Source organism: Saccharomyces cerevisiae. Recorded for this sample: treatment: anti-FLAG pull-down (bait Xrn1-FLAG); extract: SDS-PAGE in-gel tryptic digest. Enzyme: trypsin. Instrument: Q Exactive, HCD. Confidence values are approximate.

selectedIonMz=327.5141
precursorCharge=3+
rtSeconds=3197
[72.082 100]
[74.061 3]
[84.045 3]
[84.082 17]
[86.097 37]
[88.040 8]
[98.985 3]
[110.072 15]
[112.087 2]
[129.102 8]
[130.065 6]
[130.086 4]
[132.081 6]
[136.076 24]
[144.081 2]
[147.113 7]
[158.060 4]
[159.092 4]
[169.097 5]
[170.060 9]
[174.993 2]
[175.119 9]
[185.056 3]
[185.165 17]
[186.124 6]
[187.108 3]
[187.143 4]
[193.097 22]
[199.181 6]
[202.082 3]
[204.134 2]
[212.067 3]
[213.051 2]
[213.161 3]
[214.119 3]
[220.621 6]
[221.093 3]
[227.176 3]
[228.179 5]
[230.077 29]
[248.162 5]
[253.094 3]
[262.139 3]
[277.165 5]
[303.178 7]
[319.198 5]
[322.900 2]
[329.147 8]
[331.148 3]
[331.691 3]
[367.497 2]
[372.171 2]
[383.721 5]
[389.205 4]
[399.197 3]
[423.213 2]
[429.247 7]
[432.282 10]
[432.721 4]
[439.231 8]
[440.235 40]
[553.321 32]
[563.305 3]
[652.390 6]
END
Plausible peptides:
#1 VDNVLHQR (high, 99%)
Error: +0.6 ppm
Share of listed intensity explained: 61%
Backbone bonds with an ion: 6 of 7
From protein: Transcriptional modulator WTM1 (WTM1, Q12363)
Protein positions: 28-35
Protein's organism: Saccharomyces cerevisiae
Measured neutral mass: 979.520 Da
What each peak is:
72.08 → Imm-V
440.24 → y3+
86.10 → Imm-L/I
553.32 → y4+
230.08 → internal-DN
185.17 → internal-VL-CO
110.07 → Imm-H
175.12 → y1+
329.15 → b3+
88.04 → Imm-D
303.18 → y2+
220.62 → y3++
186.12 → internal-NV-CO
652.39 → y5+
383.72 → y6++
277.17 → y4++
432.72 → y7-NH3++
213.16 → internal-VL
187.11 → a2+
84.05 → Imm-Q-NH3
214.12 → internal-NV
202.08 → internal-DN-CO
112.09 → Imm-R-NH3
423.21 → y3-NH3+